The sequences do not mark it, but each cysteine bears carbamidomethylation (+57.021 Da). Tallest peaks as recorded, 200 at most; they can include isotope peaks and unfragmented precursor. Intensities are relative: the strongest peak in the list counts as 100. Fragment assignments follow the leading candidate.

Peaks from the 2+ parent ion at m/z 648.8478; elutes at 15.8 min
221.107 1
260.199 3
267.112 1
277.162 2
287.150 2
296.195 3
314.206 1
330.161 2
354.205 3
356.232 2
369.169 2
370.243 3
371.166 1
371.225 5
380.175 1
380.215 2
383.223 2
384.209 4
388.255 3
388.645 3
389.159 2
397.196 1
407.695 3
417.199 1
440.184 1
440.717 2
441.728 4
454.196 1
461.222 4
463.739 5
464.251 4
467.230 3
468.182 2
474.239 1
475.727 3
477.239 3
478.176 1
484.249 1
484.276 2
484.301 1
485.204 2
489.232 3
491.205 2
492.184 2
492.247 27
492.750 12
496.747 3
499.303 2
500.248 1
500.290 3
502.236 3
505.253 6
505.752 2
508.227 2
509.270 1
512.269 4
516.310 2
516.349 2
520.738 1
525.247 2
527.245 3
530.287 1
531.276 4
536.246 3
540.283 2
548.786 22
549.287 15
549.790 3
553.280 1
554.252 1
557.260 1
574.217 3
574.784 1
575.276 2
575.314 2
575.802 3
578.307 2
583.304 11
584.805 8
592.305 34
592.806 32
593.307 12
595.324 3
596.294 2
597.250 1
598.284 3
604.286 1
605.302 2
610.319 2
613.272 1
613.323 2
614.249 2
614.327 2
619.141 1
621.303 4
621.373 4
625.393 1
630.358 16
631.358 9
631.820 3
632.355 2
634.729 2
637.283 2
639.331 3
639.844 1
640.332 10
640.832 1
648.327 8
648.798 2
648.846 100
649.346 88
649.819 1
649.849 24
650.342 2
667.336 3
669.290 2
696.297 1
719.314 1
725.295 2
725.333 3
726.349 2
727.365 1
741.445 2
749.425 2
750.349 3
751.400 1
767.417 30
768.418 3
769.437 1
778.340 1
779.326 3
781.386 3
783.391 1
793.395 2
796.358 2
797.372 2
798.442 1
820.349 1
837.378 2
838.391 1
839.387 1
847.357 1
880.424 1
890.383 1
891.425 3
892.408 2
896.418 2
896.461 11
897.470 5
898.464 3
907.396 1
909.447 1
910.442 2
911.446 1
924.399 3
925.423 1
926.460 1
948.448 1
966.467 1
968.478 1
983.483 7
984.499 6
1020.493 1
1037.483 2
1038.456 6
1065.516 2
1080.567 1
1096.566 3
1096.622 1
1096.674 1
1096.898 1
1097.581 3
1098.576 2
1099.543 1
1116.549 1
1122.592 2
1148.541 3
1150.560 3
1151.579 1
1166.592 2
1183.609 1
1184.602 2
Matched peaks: 260.199 [y2] | 296.195 [b3-H2O] | 314.206 [b3] | 370.243 [y3-H2O] | 371.166 [NQQ internal] | 371.225 [y3-NH3] | 383.223 [b4-H2O] | 384.209 [y6++] | 388.255 [y3] | 417.199 [SLSE internal] | 468.182 [SEHN internal] | 484.249 [NQQL internal] | 492.247 [y8++] | 492.750 [y8++ isotope] | 508.227 [HNQQ internal] | 512.269 [b5-H2O] | 516.310 [y4] | 530.287 [b5] | 540.283 [y9-NH3++] | 548.786 [y9++] | 549.287 [y9++ isotope] | 549.790 [y9++ 2nd isotope] | 575.802 [b10++] | 583.304 [y10-H2O++] | 592.305 [y10++] | 592.806 [y10++ isotope] | 593.307 [y10++ 2nd isotope] | 613.323 [y5-NH3] | 630.358 [y5] | 631.358 [y5 isotope] | 639.844 [p-H2O++] | 640.332 [p-NH3++] | 640.832 [p-NH3++ isotope] | 648.846 [p++] | 649.346 [p++ isotope] | 649.849 [p++ 2nd isotope] | 667.336 [b6] | 767.417 [y6] | 768.418 [y6 isotope] | 781.386 [b7] | 891.425 [b8-H2O] | 892.408 [b8-NH3] | 896.461 [y7] | 897.470 [y7 isotope] | 909.447 [b8] | 966.467 [y8-NH3] | 983.483 [y8] | 1037.483 [b9] | 1096.566 [y9] | 1122.592 [a10] | 1150.560 [b10] | 1166.592 [y10-NH3] | 1183.609 [y10]
Best candidate: ISLSEHNQQLK - 99%
Precursor error: -1.8 ppm; Share of listed intensity explained: 67%; Cleavages seen: 10 of 10; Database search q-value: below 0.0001; Precursor neutral mass: 1295.681 Da; Residues the ladder does not order: none

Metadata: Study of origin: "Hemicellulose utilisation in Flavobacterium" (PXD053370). Taxonomy: Flavobacterium sp. F52. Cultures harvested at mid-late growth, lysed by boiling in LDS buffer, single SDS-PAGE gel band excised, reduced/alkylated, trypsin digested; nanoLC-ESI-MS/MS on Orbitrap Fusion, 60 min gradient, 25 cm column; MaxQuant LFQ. Proteins were proteolysed with trypsin. Spectra from Orbitrap Fusion.